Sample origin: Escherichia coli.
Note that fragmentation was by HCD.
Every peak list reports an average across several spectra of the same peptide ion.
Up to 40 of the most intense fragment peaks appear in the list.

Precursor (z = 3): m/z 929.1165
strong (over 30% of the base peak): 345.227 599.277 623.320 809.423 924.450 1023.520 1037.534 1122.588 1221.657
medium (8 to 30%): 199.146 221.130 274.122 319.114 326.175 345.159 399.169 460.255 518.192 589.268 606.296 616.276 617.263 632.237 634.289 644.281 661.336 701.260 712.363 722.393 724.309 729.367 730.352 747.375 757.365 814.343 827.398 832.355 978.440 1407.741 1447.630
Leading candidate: TFDNGVIC[Carbamidomethyl]AS[Propionyl]EQSVVVVDSVYDAVR (0.99)
Modifications: carbamidomethylation on C8 and propionylation on S10
Formula: C120H189N31O43S
Intensity explained: 73%
Cleavages seen: 12 of 24
Marked peaks:
| m/z | ion |
|---|---|
| 199.146 | int(VV) |
| 221.130 | a2 |
| 274.122 | int(IC[Carbamidomethyl]) |
| 345.159 | int(IC[Carbamidomethyl]A) |
| 345.227 | y3 |
| 460.255 | y4 |
| 518.192 | b5-17 |
| 606.296 | y5-17 |
| 616.276 | b6-18 |
| 617.263 | b6-17 |
| 623.320 | y5 |
| 634.289 | b6 |
| 722.393 | y6 |
| 729.367 | b7-18 |
| 730.352 | b7-17 |
| 747.375 | b7 |
| 809.423 | y7 |
| 924.450 | y8 |
| 978.440 | b9 |
| 1023.520 | y9 |
| 1122.588 | y10 |
| 1221.657 | y11 |
| 1447.630 | b13-18 |